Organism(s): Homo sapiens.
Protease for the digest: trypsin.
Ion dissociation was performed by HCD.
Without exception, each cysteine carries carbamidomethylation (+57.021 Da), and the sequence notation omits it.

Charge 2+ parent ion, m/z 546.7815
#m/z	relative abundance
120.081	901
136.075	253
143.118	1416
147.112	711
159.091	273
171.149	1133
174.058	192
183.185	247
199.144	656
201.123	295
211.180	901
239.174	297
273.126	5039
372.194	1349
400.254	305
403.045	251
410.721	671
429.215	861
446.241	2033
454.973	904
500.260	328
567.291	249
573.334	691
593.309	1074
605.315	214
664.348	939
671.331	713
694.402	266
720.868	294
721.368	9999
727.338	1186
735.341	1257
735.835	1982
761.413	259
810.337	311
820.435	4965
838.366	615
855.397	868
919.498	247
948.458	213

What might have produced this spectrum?
[Acetyl]-MVVGAFPMAK
Estimated confidence: firm
Close rivals: none found

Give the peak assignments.
  147.112 y(1)
  446.241 y(4)
  593.309 y(5)
  664.348 y(6)
  721.368 y(7)
  820.435 y(8)
  410.721 y(8)^2
  919.498 y(9)
  174.058 b(1)
  273.126 b(2)
  372.194 b(3)
  429.215 b(4)
  201.123 y(2)-NH3
  171.149 int. VV-CO
  199.144 int. VV
  120.081 F immonium

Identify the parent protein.
Optic atrophy 3 protein (OPA3, Q9H6K4), residues 1 to 10.

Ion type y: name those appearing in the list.
y1, y4, y5, y6, y7, y8 and y9.

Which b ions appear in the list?
b1, b2, b3 and b4.

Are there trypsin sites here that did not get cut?
The peptide contains none.